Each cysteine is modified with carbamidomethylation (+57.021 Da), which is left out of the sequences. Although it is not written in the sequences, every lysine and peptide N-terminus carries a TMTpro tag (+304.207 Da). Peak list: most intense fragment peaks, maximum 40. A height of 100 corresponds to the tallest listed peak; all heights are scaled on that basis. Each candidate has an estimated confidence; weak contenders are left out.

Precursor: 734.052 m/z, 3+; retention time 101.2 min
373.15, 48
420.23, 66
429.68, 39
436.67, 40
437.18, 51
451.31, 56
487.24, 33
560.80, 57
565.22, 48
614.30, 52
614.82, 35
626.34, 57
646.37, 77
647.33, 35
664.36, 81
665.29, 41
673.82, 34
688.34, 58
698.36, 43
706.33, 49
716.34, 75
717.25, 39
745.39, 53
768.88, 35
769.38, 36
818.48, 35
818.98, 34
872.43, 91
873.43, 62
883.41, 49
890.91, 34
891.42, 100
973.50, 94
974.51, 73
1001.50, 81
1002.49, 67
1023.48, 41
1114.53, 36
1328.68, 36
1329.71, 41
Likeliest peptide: DPEVLDLIEHAVESSSR - 99%
Formula: C88[13C]7H155N23[15N]2O34
Matched intensity: 57%
Cleavages seen: 10 of 16
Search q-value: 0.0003
Protein match: HEAT repeat domain-containing protein (KY5_1155c, A0A291Q3S3)
Residues: 277-293
Species: Streptomyces formicae
Observed mass: 2199.134 Da
Interpreted peaks: y16++ (891.42), b6 (973.50), y8 (872.43), y9 (1001.50), y6 (664.36), b3 (646.37), b6 M+1 (974.51), b1 (420.23), y8 M+1 (873.43), b4 (745.39), y11++ (614.30), y8++ (437.18), b13++ (883.41), y5 (565.22), y6 M+1 (665.29), b9 (1328.68), y10 (1114.53), b12++ (818.48), b11++ (768.88), b3 M+1 (647.33)

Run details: The specimen is from Streptomyces formicae. Experimental condition: material: whole-cell biomass; medium: SFM agar; time: 5 days growth. The digestion used trypsin. Which instrument and fragmentation? Orbitrap Eclipse and CID. Low-resolution MS/MS; allow 0.5 m/z on fragment masses.